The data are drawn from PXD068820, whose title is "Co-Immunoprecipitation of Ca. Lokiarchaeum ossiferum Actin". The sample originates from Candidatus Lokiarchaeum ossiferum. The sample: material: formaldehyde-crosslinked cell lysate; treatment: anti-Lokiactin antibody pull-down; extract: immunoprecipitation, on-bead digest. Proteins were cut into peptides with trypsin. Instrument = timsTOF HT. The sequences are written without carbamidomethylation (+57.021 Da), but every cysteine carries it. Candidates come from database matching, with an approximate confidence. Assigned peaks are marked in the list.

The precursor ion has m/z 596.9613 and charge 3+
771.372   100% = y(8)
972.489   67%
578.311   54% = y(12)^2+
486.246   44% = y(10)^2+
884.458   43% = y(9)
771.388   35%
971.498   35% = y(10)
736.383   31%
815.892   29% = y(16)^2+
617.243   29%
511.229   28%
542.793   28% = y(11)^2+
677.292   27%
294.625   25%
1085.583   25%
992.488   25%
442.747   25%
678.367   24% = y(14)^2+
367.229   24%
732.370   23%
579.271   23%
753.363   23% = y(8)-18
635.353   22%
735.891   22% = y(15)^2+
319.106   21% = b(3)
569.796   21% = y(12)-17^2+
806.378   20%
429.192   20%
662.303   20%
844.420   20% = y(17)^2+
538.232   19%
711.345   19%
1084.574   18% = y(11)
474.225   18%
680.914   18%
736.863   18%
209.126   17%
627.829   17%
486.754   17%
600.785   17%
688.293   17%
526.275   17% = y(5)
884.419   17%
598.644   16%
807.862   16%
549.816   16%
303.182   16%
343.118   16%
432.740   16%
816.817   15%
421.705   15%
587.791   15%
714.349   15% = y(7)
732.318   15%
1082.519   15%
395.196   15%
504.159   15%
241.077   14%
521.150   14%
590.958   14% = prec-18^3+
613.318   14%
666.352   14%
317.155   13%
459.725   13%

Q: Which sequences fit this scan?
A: TGCDSLAISIGTSHGANK
Est. probability: 99%

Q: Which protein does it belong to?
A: Fructose-bisphosphate aldolase class 2 (NEF87_000622, A0ABY6HN82), residues 181 to 198.

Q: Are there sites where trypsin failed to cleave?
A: None.

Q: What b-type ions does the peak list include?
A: b3.